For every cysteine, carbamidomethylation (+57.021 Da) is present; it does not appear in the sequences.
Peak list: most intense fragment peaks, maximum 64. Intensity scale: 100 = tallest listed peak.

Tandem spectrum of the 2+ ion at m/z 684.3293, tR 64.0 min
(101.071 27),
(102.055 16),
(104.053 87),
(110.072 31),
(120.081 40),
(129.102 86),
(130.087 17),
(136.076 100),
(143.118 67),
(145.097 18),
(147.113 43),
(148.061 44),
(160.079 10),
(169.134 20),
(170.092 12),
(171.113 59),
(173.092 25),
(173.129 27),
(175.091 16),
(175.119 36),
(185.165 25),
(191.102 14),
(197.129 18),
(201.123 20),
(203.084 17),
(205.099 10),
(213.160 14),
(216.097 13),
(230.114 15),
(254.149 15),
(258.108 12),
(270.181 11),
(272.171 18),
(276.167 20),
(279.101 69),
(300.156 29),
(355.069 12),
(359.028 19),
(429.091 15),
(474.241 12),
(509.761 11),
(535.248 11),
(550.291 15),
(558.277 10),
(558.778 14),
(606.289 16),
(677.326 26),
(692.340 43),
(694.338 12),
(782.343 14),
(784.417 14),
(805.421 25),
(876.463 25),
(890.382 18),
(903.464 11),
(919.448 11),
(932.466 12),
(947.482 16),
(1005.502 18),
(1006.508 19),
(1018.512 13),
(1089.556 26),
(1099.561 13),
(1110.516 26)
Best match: AVEIKDGAYAAME
Match confidence: 99%
Calculated monoisotopic mass: 1366.6439 Da | Bonds covered: 7 of 12 | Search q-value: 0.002 | Observed mass: 1366.644 Da | Order not shown by the fragments: A1-V2, I4-A8
Assigned peaks:
- imm(E), 102.055
- imm(M), 104.053
- imm(Y), 136.076
- a2, 143.118
- y1, 148.061
- b2, 171.113
- y2, 279.101
- b3, 300.156
- b9^2+, 474.241
- b10^2+, 509.761
- b8, 784.417
- b9, 947.482
- b10, 1018.512
- b11, 1089.556
Looks chimeric with: MTQEALGMVETR [z=2] - y1 175.119, y2 276.167, y6 692.340, y7 805.421, y8 876.463, y9 1005.502

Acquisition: The protease used was trypsin.